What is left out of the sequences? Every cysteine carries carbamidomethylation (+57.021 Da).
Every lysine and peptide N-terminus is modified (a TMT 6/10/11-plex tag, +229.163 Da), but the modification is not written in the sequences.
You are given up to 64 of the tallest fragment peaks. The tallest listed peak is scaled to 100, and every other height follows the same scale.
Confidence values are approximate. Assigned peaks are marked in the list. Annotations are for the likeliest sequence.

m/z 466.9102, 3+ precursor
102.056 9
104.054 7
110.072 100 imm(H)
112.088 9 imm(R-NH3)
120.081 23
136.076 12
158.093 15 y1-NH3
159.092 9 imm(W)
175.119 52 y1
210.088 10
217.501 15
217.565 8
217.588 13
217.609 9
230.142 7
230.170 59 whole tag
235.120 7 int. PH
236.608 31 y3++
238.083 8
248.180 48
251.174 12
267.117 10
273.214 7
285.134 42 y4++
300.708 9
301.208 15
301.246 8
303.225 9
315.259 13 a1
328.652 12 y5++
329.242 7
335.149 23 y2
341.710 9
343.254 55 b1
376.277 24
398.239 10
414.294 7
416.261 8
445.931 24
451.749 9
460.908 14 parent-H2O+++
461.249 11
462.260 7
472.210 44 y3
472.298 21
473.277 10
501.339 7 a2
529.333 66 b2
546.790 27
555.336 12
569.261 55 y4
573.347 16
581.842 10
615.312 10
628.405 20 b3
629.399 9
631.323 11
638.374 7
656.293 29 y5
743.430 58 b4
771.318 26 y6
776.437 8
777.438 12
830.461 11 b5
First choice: IWVDSPHCR
Assignment confidence: confident, 99%
Other contenders: n/a
Mods: only the fixed ones | Calculated monoisotopic mass: 1397.7077 Da | Error: +0.8 ppm

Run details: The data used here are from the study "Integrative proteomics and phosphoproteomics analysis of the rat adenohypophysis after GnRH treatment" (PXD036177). Derived from Rattus norvegicus. Sample details: material: adenohypophysis; multiplexed conditions: negative control and GnRH (gonadorelin) treated. The enzyme used for digestion was trypsin. Acquisition: HCD on Q Exactive HF.